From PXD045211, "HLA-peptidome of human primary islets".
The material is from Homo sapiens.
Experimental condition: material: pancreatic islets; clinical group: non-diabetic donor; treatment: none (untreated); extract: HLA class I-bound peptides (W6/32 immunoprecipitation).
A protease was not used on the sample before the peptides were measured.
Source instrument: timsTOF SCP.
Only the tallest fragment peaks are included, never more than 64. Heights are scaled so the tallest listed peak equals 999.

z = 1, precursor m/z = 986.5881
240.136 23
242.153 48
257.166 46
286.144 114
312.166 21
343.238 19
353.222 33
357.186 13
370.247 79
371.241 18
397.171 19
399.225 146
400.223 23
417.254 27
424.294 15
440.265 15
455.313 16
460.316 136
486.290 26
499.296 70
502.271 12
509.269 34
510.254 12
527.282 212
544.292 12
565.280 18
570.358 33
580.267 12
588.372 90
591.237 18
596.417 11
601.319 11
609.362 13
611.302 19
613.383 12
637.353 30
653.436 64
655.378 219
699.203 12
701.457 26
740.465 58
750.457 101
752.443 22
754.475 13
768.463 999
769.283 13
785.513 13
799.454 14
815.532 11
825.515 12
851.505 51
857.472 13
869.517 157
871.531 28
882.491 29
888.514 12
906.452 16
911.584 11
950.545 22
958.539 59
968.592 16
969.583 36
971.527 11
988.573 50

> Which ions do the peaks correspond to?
{"460.32": "y4+", "588.37": "y5+ +Q", "701.46": "y6+ +L", "286.14": "b3+ +DGL", "399.23": "b4+ +L", "527.28": "b5+ +Q", "655.38": "b6+ +K", "768.46": "b7+ +I", "869.52": "b8+ +T", "570.36": "y5-H2O+", "509.27": "b5-H2O+", "510.25": "b5-NH3+", "750.46": "b7-H2O+", "851.51": "b8-H2O+", "499.30": "a5+", "740.47": "a7+", "968.59": "precursor-H2O+", "242.15": "internal LQ", "257.17": "internal QK", "343.24": "internal KIT", "370.25": "internal LQK", "400.22": "b4+ isotope"}

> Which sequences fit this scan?
DGLLQKITV (prob. 0.99)